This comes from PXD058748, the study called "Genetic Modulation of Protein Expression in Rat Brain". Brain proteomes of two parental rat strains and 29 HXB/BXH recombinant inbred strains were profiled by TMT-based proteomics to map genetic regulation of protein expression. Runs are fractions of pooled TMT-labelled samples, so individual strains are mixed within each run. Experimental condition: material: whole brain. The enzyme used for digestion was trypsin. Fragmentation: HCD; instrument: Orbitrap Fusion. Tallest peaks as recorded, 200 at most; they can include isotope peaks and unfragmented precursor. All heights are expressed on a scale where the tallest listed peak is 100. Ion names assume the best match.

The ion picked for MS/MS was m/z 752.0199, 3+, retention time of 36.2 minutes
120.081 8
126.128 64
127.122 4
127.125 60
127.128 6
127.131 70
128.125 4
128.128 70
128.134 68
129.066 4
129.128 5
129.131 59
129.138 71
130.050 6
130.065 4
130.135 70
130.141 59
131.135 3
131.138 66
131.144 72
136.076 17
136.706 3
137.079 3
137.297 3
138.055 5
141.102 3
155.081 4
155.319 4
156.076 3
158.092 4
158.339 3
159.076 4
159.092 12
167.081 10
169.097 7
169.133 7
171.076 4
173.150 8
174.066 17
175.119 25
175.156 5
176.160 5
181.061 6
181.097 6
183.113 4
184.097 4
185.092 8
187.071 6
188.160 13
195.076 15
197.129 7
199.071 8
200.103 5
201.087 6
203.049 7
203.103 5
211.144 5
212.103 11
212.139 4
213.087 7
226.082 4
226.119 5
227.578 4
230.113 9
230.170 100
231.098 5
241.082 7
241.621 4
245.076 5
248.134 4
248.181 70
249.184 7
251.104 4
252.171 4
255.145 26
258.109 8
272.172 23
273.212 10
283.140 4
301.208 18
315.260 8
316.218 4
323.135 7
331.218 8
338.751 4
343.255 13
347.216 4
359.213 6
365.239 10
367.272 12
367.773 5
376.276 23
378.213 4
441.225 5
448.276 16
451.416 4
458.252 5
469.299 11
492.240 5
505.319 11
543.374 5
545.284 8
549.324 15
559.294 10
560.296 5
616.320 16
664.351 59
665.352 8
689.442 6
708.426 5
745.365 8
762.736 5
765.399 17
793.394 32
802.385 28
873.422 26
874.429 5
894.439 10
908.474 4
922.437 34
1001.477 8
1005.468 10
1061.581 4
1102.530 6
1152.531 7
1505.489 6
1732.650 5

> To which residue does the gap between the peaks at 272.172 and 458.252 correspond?
Difference 186.080, in line with tryptophan (W) (residue mass 186.079).

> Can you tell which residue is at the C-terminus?
Arginine, symbol R.

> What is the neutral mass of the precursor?
2253.038 Da, obtained as 3 × (m/z − 1.00728).

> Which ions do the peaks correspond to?
| m/z | ion |
|---|---|
| 120.081 | immonium F |
| 126.128 | tag reporter |
| 127.122 | tag reporter |
| 127.125 | tag reporter |
| 127.128 | tag reporter |
| 127.131 | tag reporter |
| 128.125 | tag reporter |
| 128.128 | tag reporter |
| 128.134 | tag reporter |
| 129.128 | tag reporter |
| 129.131 | tag reporter |
| 129.138 | tag reporter |
| 130.135 | tag reporter |
| 130.141 | tag reporter |
| 131.135 | tag reporter |
| 131.138 | tag reporter |
| 131.144 | tag reporter |
| 158.092 | y1-NH3 |
| 159.092 | immonium W |
| 175.119 | y1 |
| 230.170 | tag ion |
| 255.145 | y2-NH3 |
| 258.109 | internal AGE |
| 272.172 | y2 |
| 273.212 | a1 |
| 301.208 | b1 |
| 441.225 | y3-NH3 |
| 448.276 | b2 |
| 458.252 | y3 |
| 492.240 | y9-H2O++ |
| 545.284 | y4 |
| 549.324 | b3 |
| 616.320 | y5 |
| 664.351 | b4 |
| 665.352 | b4 iso1 |
| 745.365 | y6 |
| 765.399 | a5 |
| 793.394 | b5 |
| 802.385 | y7 |
| 873.422 | y8 |
| 874.429 | y8 iso1 |
| 894.439 | a6 |
| 922.437 | b6 |
| 1001.477 | y9 |
| 1005.468 | b7-H2O |
| 1102.530 | y10 |
| 1152.531 | b8 |

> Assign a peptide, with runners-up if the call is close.
[TMT6plex]-AFTDEETETQAGEASWPR (99%)

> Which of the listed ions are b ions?
b1, b2, b3, b4, b5, b6 and b8.

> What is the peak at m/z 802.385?
The peak at m/z 802.385 is assigned to y7, which represents the last 7 residues (GEASWPR), charge 1+.

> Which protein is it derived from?
DM1 locus, WD repeat containing (Dmwd, F1M3D2), residues 625 to 642; the same sequence is also encoded elsewhere (other genes: 1).